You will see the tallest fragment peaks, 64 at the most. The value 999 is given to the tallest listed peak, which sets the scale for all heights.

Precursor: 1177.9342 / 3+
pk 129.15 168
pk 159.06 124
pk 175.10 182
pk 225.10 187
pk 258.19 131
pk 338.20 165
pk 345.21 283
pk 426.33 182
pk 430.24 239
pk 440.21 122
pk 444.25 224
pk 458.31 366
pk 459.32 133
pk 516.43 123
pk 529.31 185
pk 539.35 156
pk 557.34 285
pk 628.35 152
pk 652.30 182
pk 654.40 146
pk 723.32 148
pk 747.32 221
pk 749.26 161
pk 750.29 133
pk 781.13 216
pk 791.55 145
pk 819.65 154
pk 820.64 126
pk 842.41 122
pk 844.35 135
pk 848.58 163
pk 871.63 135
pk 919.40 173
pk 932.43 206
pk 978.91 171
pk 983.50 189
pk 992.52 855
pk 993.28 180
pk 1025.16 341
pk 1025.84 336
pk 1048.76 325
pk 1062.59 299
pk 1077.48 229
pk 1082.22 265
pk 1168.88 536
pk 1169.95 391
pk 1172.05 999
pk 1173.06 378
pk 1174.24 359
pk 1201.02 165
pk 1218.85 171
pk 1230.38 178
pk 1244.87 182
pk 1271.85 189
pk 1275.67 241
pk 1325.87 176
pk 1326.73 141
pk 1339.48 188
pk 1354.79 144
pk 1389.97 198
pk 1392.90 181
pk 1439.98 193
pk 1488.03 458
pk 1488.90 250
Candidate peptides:
  LSSGIVPVTKEVQDITSSEVETAEQRPTESWK as its M+1 isotope - moderate, 80%
  another sequence or form - very weak, 20%
Annotated peaks: y1-H2O 129.15, Imm-W 159.06, b4 345.21, a5 430.24, b5-H2O 440.21, b5 458.31, b5 M+1 459.32, y8^2+ 516.43, a6 529.31, b6-H2O 539.35, b6 557.34, b7 654.40, y6 747.32, y13^2+ 781.13, y16^2+ 932.43, y26^3+ 992.52, y27^3+ 1025.16, y29^3+ 1082.22, p-H2O^3+ 1172.05, y23^2+ 1339.48, y24^2+ 1389.97, b26^2+ 1392.90, y26^2+ 1488.03

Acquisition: Taxon: Mus musculus. Sample conditions: strain: TX1072 female embryonic stem cell line or derived clone; material: embryonic stem cell nuclear extract; extract: anti-FLAG immunoprecipitation, on-bead digest. enzyme=trypsin. MS instrument: Orbitrap Fusion | fragmentation: HCD. Fragment tolerance: 0.5 m/z.